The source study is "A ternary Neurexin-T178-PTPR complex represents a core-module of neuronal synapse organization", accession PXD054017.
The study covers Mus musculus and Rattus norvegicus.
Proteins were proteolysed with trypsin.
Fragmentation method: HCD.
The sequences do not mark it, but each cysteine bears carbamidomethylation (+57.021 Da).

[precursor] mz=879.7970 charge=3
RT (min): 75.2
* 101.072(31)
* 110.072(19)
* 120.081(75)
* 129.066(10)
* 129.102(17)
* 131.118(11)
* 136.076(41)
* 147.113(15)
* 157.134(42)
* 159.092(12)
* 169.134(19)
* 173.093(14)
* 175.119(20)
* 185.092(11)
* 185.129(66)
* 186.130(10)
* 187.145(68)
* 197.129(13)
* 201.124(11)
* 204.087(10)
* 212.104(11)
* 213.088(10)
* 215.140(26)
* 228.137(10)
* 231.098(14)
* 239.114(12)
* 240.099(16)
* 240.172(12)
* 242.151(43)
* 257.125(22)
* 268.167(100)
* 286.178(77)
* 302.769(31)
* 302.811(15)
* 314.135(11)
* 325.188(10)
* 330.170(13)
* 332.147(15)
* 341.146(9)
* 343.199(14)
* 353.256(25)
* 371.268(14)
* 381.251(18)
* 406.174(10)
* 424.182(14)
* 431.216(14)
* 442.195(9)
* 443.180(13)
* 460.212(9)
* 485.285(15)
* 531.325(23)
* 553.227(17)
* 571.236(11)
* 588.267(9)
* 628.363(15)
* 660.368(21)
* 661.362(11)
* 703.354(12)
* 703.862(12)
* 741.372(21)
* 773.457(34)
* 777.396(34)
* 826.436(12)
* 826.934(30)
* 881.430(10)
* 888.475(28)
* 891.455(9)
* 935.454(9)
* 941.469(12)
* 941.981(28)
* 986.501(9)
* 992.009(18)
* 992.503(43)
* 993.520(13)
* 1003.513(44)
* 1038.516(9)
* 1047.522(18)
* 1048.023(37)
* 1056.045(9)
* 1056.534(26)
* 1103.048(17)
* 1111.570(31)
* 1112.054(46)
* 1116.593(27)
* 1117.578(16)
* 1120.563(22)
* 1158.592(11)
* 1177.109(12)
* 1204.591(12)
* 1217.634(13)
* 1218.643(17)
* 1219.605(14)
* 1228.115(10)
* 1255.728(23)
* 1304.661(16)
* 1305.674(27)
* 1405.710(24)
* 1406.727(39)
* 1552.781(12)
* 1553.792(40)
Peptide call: IATIQQTTEVFTSTLDDLEERVK
Match confidence: almost certain
PTMs: none; Chemical formula: C114H189N29O42; Intensity explained: 42%; Bonds covered: 17 of 22; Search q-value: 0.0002; Residues whose order the peaks leave open: I1-A2, I4-Q5, T8-E9, E20-V22
Ions assigned: imm. Q at 101.07; imm. F at 120.08; y1-H2O at 129.10; y1 at 147.11; a2 at 157.13; b2 at 185.13; b3-H2O at 268.17; b3 at 286.18; TTE-H2O internal at 314.14; TIQ-H2O internal at 325.19; TTE internal at 332.15; TIQ internal at 343.20; b4-H2O at 381.25; TTEV internal at 431.22; y4 at 531.33; y5 at 660.37; y12^2 at 703.35; y12^2 M+1 at 703.86; y6 at 773.46; y14^2 at 826.44; y7 at 888.48; y16^2 at 941.47; b9 at 986.50; y17^2 at 992.01; y8 at 1003.51; y18-NH3^2 at 1047.52; y18-NH3^2 M+1 at 1048.02; y18^2 at 1056.05; y9 at 1116.59; y10 at 1217.63; y10 M+1 at 1218.64; y11 at 1304.66; y12 at 1405.71; y13 at 1552.78